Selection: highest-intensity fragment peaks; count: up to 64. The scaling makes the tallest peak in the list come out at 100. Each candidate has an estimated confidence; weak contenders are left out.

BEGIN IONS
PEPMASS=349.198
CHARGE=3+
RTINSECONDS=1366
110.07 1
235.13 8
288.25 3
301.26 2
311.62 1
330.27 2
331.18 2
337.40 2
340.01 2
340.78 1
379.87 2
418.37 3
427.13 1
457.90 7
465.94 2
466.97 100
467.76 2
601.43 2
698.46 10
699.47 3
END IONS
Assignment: IPHPPSEIR (0.99)
Modifications: none; Elemental formula: C47H76N14O13; Bond coverage: 5 of 8; Precursor neutral mass: 1044.572 Da; Order not shown by the fragments: P5-E7, I8-R9
Peaks accounted for:
  288.25 y(2)+
  601.43 y(5)+
  301.26 y(5)++
  698.46 y(6)+
  418.37 y(7)++
  466.97 y(8)++
  457.90 y(8)-H2O++
  699.47 y(6)+ iso1

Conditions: Experimental condition: run type: fraction series; organism: Methanosaeta and Candidatus Velamenicoccus archaeovorus (enrichment culture); material: cells; medium: methanogenic medium with limonene as carbon source; fraction: gel slice 10. The digest was prepared with trypsin. Mass spectrometer: LTQ Orbitrap Velos. Fragmentation method: CID. Expect fragment mass errors of up to 0.5 m/z.